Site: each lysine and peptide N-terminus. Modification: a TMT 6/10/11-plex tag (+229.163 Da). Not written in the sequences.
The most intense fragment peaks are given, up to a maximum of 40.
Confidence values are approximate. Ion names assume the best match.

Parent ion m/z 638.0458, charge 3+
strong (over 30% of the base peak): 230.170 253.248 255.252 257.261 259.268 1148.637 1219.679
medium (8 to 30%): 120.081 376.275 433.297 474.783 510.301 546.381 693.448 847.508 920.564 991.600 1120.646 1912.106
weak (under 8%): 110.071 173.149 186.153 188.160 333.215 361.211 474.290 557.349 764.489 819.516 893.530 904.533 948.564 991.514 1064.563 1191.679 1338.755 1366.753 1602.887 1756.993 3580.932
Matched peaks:
y1: 376.28
y2: 433.30
y3: 546.38
y4: 693.45
y5: 764.49
y6: 893.53
b1: 361.21
b3: 847.51
b4: 948.56
b4++: 474.78
b5++: 510.30
b6: 1148.64
b7: 1219.68
b8: 1366.75
a1: 333.22
a3: 819.52
a4: 920.56
a6: 1120.65
a7: 1191.68
a8: 1338.76
precursor: 1912.11
immonium F: 120.08
tag ion: 230.17
Top hit: MKETAEAFLGK
Estimated confidence: very high
Elemental formula: C78[13C]12H149N16[15N]3O23S; Explained intensity: 48%; Backbone bonds with an ion: 9 of 10; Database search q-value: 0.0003; Neutral mass: 1911.116 Da; Residues the ladder does not order: K2-E3

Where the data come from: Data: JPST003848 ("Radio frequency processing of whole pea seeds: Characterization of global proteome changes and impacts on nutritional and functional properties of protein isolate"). Organism: Lathyrus oleraceus subsp. oleraceus. Sample details: material: seed protein isolate. Digestion of the proteins employed trypsin. Acquired on Q Exactive.